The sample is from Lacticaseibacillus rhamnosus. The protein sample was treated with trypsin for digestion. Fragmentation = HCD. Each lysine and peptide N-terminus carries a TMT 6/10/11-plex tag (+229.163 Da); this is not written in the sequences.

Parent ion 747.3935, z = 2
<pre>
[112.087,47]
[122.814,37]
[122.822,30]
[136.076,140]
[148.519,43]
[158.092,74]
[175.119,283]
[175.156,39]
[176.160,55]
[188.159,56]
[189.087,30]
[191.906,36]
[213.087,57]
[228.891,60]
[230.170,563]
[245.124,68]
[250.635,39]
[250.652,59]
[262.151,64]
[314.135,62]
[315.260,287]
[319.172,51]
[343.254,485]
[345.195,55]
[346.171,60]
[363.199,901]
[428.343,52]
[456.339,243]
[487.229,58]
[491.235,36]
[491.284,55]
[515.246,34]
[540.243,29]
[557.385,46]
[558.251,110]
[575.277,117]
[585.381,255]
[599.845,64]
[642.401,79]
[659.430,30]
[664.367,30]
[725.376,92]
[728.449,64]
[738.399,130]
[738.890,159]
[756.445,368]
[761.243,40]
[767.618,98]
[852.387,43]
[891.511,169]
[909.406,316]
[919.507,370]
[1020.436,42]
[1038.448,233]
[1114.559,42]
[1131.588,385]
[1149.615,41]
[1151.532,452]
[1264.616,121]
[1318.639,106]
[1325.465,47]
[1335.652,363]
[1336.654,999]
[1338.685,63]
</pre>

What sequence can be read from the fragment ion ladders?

The precursor at m/z 747.3935 with charge 2+ has a neutral mass of 1492.772 Da.

Start at 19.018 (water plus a proton) and follow the y series from the C-terminus:
y1 175.119: +156.101 = R
y2 262.151: +87.032 = S
y3 363.199: +101.048 = T
y5 575.277: +212.078 = a mass that would fit D + P
y7 852.387: +277.110 = a mass that would fit N + Y
y8 909.406: +57.019 = G
y9 1038.448: +129.042 = E
y10 1151.532: +113.084 = L/I
Intact peptide (MH+) less the final y ion: 342.25 = L/I with the terminal +229.16

b fragments, read from the N-terminus, starting with one proton (1.007):
b1 343.254: +342.247 = L/I with the terminal +229.16
b2 456.339: +113.085 = L/I
b3 585.381: +129.042 = E
b4 642.401: +57.020 = G
b5 756.445: +114.044 = N
b6 919.507: +163.062 = Y
b8 1131.588: +212.081 = a mass that would fit D + P
From the final b ion to the whole peptide (MH+ minus water): 344.18 = an unresolved gap

These steps get as far as LLEGNY{212.081}TSR, leaving the gaps open. Any L could be I.

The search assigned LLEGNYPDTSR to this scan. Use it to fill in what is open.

212.081 Da is PD, whose residues add up to 212.080.
Calculated mass 1492.772 Da; observed 1492.772 Da.

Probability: 99%
Assignments:
  112.087 imm R-17
  136.076 imm Y
  158.092 y1-17
  175.119 y1
  189.087 internal TS
  213.087 internal PD
  230.170 tag ion
  245.124 y2-17
  262.151 y2
  314.135 internal PDT
  315.260 a1
  343.254 b1
  346.171 y3-17
  363.199 y3
  428.343 a2
  456.339 b2
  557.385 a3
  558.251 y5-17
  575.277 y5
  585.381 b3
  642.401 b4
  728.449 a5
  756.445 b5
  852.387 y7
  891.511 a6
  909.406 y8
  919.507 b6
  1020.436 y9-18
  1038.448 y9
  1114.559 b8-17
  1131.588 b8
  1151.532 y10